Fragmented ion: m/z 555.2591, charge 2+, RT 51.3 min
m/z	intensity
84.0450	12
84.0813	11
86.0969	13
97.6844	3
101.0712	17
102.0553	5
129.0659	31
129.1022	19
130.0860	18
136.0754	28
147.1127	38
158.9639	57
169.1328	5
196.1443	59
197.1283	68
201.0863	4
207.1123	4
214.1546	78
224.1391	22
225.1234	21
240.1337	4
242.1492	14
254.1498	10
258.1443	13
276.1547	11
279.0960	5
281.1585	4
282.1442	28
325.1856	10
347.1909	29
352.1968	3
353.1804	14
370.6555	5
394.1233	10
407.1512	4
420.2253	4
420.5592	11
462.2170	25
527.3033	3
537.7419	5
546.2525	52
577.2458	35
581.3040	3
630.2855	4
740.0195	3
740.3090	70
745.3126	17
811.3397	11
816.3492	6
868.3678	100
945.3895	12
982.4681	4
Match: QIGAYDDAEK
Chance of being right: 0.99
Modified residues: none
Molecular formula: C47H72N12O19
Calculated mass: 1108.5037 Da
Explained intensity: 75%
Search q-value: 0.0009
Order taken from the database: Q1-I2
Peaks accounted for: 84.05 -> Imm-E-H2O | 84.08 -> Imm-K-NH3 | 86.10 -> Imm-L/I | 101.07 -> a1 | 102.06 -> Imm-E | 129.07 -> int GA | 129.10 -> y1-H2O | 130.09 -> y1-NH3 | 136.08 -> Imm-Y | 147.11 -> y1 | 201.09 -> int AE | 214.15 -> a2 | 224.14 -> b2-H2O | 225.12 -> b2-NH3 | 242.15 -> b2 | 258.14 -> y2-H2O | 276.15 -> y2 | 279.10 -> int YD | 281.16 -> b3-H2O | 282.14 -> b3-NH3 | 347.19 -> y3 | 352.20 -> b4-H2O | 353.18 -> b4-NH3 | 370.66 -> y6(2+) | 394.12 -> int YDD | 462.22 -> y4 | 546.25 -> p-H2O(2+) | 577.25 -> y5 | 630.29 -> b6-H2O | 740.31 -> y6 | 745.31 -> b7-H2O | 811.34 -> y7 | 816.35 -> b8-H2O | 868.37 -> y8 | 945.39 -> b9-H2O

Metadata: Taxonomy: Arabidopsis thaliana. Conditions of this sample: material: seedling nuclei; time: 10 days old; genotype: DEK3 T313D-GFP (phospho-mimic); treatment: GFP immunoprecipitation; extract: anti-GFP pull-down of cross-linked nuclear extract. enzyme=trypsin. Note that the data were acquired on Q Exactive with HCD fragmentation.